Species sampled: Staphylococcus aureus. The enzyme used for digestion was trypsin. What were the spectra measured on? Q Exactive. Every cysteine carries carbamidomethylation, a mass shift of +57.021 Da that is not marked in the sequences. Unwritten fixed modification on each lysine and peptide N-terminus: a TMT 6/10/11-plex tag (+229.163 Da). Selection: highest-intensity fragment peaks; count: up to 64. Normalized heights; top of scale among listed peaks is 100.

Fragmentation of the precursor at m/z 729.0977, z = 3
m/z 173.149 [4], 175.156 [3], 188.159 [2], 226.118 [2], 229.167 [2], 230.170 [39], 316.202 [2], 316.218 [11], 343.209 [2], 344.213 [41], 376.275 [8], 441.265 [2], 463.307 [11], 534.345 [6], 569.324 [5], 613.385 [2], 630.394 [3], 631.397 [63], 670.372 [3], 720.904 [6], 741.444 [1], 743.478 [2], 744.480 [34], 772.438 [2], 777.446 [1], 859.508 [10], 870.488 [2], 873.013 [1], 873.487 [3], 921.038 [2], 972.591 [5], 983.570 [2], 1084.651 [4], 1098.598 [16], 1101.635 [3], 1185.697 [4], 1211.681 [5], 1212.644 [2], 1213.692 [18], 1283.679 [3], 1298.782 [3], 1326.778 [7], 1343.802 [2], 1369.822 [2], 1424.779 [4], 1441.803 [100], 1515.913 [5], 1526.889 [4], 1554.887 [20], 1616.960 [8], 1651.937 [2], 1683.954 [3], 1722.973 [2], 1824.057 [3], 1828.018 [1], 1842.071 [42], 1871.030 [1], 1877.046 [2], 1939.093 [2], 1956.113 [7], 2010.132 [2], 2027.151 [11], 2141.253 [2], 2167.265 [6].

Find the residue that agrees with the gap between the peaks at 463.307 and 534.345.
The spacing comes out at 71.038. That corresponds to alanine (A), residue mass 71.037.

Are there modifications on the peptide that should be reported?
No, nothing to report.

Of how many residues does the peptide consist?
A total of 14 residues.

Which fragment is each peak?
- y1 +K, 376.275
- y2 +S, 463.307
- y3 +A, 534.345
- y4 +P, 631.397
- y4++, 316.202
- y5 +I, 744.480
- y6 +D, 859.508
- y7 +I, 972.591
- y8 +E, 1101.635
- y10 +GK, 1515.913
- y11 +T, 1616.960
- y12++ +Q, 873.013
- y13 +P, 1842.071
- b1 +N, 344.213
- b2 +P, 441.265
- b3 +Q, 569.324
- b4 +T, 670.372
- b6 +GK, 1084.651
- b7 +E, 1213.692
- b8 +I, 1326.778
- b9 +D, 1441.803
- b10 +I, 1554.887
- b11 +P, 1651.937
- b12 +A, 1722.973
- y4-H2O, 613.385
- y13-H2O, 1824.057
- b9-NH3, 1424.779
- a1, 316.218
- a7, 1185.697
- a8, 1298.782
- a10, 1526.889
- int PQ, 226.118
- int PQTGK, 741.444
- int PQTGKE, 870.488
- intact tag, 230.170

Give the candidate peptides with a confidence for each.
NPQTGKEIDIPASK
Certainty: very high, 99%

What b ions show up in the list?
b1, b2, b3, b4, b6, b7, b8, b9, b10, b11 and b12.